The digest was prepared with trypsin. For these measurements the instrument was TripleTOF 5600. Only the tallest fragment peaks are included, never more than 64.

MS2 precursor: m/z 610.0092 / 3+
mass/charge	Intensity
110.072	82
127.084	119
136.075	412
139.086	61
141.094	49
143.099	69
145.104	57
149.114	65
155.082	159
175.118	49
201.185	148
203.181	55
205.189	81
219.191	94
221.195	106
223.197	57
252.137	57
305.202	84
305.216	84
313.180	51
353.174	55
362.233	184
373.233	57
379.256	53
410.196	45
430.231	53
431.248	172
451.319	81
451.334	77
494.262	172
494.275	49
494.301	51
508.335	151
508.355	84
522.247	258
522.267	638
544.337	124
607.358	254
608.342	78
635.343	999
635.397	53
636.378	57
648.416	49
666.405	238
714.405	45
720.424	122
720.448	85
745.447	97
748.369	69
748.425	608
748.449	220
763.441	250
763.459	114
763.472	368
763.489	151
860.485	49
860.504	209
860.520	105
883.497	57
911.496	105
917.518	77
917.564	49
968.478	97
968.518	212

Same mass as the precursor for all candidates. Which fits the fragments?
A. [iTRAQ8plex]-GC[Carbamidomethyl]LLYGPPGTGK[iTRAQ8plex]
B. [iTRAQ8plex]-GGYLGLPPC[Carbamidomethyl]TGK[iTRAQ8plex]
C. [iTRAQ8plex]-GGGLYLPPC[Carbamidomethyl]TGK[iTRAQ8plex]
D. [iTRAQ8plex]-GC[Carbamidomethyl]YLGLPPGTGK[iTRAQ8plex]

Answer: A

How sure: 0.99
Annotation:
635.34 b3
522.27 b2
748.43 b4
136.08 immonium Y
607.36 a3
666.41 y4
968.52 b6
362.23 b1
155.08 int GP
508.34 y2
763.46 y5
911.50 b5
860.52 y6
745.45 y5-H2O
305.20 y3 2+
451.32 y1
917.52 y7
373.23 y5-H2O 2+
883.50 a5
494.28 a2